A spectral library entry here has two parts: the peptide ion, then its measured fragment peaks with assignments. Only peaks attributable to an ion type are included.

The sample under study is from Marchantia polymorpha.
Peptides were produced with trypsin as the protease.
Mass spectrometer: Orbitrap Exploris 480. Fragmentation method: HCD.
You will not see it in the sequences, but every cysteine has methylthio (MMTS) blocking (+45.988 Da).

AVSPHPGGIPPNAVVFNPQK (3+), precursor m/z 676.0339
120.081	5 (F immonium)
129.102	8 (y(1)-H2O+)
130.086	5 (y(1)-NH3+)
143.118	19 (a(2)+)
147.112	7 (y(1)+)
171.112	11 (b(2)+)
207.124	4 (internal PH-CO)
212.103	10 (internal PN)
226.118	19 (internal PQ)
235.118	10 (internal PH)
258.145	7 (b(3)+)
262.118	3 (internal FN)
275.172	4 (y(2)+)
283.140	6 (internal PNA)
309.155	25 (internal PPN)
322.150	5 (internal SPH)
325.187	3 (internal PGGI)
337.186	7 (b(4)-H2O+)
354.213	4 (y(3)-H2O+)
355.197	4 (b(4)+)
361.187	3 (internal VFN)
372.223	54 (y(3)+)
380.192	17 (internal PPNA)
382.208	4 (internal PNAV)
457.247	13 (b(10)++)
464.257	4 (a(5)+)
469.241	6 (y(4)-NH3+)
479.261	6 (internal PPNAV)
486.266	15 (y(4)+)
492.255	15 (b(5)+)
505.775	3 (b(11)++)
559.298	8 (internal PHPGGI)
562.795	4 (b(12)++)
578.330	6 (internal PPNAVV)
598.314	14 (b(13)++)
605.831	32 (y(11)++)
618.336	3 (a(7)+)
633.334	32 (y(5)+)
646.329	11 (b(7)+)
703.351	24 (b(8)+)
715.376	3 (y(6)-NH3+)
732.402	48 (y(6)+)
788.440	26 (a(9)+)
798.423	4 (b(9)-H2O+)
816.434	100 (b(9)+)
831.471	18 (y(7)+)
902.506	10 (y(8)+)
913.485	4 (b(10)+)
1016.552	11 (y(9)+)
1096.575	4 (y(10)-NH3+)
1113.603	14 (y(10)+)
1124.584	4 (b(12)+)
1195.625	8 (b(13)+)
Match probability: 99%

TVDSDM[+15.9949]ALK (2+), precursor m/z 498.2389
129.102	8 (y(1)-H2O+)
130.086	2 (y(1)-NH3+)
147.113	5 (y(1)+)
173.128	100 (a(2)+)
183.113	1 (b(2)-H2O+)
201.123	13 (b(2)+)
260.197	4 (y(2)+)
263.069	1 (internal DM[+15.9949])
316.150	1 (b(3)+)
318.092	2 (internal DSD)
331.233	3 (y(3)+)
414.270	4 (y(4)-CH4SO+)
421.138	1 (internal SDM[+15.9949]A)
465.127	3 (internal DSDM[+15.9949])
478.268	3 (y(4)+)
529.298	1 (y(5)-CH4SO+)
593.297	1 (y(5)+)
616.329	5 (y(6)-CH4SO+)
680.326	5 (y(6)+)
731.356	34 (y(7)-CH4SO+)
777.343	2 (y(7)-H2O+)
795.354	29 (y(7)+)
830.422	2 (y(8)-CH4SO+)
894.423	2 (y(8)+)
Match probability: 99%